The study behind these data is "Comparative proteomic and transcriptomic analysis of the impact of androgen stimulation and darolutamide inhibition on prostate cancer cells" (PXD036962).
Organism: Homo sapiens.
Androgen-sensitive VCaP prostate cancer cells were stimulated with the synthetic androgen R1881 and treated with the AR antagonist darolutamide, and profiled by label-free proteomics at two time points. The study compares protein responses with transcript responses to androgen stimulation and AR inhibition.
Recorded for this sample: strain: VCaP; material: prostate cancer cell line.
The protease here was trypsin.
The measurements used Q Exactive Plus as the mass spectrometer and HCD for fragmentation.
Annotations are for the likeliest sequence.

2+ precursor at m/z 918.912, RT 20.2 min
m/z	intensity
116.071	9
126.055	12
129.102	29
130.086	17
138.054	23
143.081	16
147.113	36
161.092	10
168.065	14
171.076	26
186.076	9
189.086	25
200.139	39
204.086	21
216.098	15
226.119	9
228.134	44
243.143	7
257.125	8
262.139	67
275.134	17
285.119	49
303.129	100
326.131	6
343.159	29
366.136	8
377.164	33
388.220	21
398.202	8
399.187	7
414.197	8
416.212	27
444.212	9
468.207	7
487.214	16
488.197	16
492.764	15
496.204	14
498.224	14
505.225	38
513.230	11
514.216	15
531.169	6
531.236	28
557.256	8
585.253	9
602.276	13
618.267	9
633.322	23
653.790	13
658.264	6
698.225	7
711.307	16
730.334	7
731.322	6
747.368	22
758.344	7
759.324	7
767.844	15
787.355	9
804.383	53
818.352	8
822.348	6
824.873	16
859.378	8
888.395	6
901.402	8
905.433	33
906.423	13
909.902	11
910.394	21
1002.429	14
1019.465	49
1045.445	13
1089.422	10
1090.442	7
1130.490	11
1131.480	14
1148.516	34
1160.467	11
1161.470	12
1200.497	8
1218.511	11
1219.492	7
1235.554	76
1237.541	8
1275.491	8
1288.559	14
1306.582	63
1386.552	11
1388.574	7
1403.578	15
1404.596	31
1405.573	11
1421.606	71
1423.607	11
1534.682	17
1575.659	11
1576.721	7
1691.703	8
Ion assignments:
- y1-H2O+, 129.102
- y1-NH3+, 130.086
- y1+, 147.113
- a2+, 161.092
- b2-H2O+, 171.076
- b2+, 189.086
- NL-CO internal, 200.139
- TN internal, 216.098
- NL internal, 228.134
- NK internal, 243.143
- y2+, 262.139
- a3+, 275.134
- b3-H2O+, 285.119
- b3+, 303.129
- NLD internal, 343.159
- y3+, 377.164
- a4+, 388.220
- b4-H2O+, 398.202
- b4-NH3+, 399.187
- NLDA internal, 414.197
- b4+, 416.212
- y8-H2O++, 444.212
- y4-H2O+, 487.214
- y4-NH3+, 488.197
- y4+, 505.225
- b5-H2O+, 513.230
- b5-NH3+, 514.216
- b5+, 531.236
- b6-NH3+, 585.253
- b6+, 602.276
- y11++, 618.267
- y5+, 633.322
- y12++, 653.790
- y13++, 711.307
- y6-NH3+, 730.334
- y6+, 747.368
- y14++, 767.844
- y7-NH3+, 787.355
- y7+, 804.383
- b8+, 818.352
- y15++, 824.873
- y8-NH3+, 888.395
- y8+, 905.433
- p-H2O++, 909.902
- p-NH3++, 910.394
- y9-NH3+, 1002.429
- y9+, 1019.465
- y10-H2O+, 1130.490
- y10-NH3+, 1131.480
- y10+, 1148.516
- y11-NH3+, 1218.511
- y11+, 1235.554
- y12-H2O+, 1288.559
- y12+, 1306.582
- y13-H2O+, 1403.578
- y13-NH3+, 1404.596
- y13+, 1421.606
- y14+, 1534.682
- b15+, 1575.659
ID: STNLDASENTGNKQDDK
Estimated probability: 0.99
Other possibilities: -
Molecular formula: C71H117N23O34
Calculated mass: 1835.8133 Da
Share of listed intensity explained: 78%
Bond coverage: 15 of 16
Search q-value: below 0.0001
Protein's organism: Homo sapiens
Measured neutral mass: 1835.809 Da